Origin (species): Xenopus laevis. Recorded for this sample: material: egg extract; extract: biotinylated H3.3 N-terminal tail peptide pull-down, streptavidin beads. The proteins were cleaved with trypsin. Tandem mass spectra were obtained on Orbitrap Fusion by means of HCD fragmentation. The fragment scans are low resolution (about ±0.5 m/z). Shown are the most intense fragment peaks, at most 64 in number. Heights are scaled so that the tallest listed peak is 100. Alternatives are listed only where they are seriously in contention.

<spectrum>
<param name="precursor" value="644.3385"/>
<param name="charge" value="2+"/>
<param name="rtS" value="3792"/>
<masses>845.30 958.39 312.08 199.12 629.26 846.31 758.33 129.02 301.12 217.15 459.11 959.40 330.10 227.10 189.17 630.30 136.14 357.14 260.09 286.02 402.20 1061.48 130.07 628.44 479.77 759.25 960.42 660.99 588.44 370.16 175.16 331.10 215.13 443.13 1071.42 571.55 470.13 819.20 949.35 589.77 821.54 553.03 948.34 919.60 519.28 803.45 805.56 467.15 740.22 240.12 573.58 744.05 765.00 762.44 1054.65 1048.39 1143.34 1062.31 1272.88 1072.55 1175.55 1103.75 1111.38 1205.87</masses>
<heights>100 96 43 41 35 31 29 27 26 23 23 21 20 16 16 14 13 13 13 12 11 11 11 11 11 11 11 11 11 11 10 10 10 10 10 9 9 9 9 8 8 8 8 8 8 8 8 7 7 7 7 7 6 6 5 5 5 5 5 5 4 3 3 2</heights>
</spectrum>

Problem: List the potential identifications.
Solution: DTILSEGLHFR, probability 99%

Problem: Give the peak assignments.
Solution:
175.16 y1
199.12 b2-H2O
217.15 b2
312.08 b3-H2O
330.10 b3
443.13 b4
459.11 y3
479.77 y8 2+
629.26 y5
630.30 y5 M+1
740.22 y6-H2O
758.33 y6
759.25 y6 M+1
845.30 y7
846.31 y7 M+1
948.34 b9-H2O
958.39 y8
959.40 y8 M+1
1071.42 y9
1072.55 y9 M+1

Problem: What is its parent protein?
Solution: Prohibitin (phb2.S, Q6DEB3), residues 61 to 71.

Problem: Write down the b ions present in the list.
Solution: b2, b3 and b4.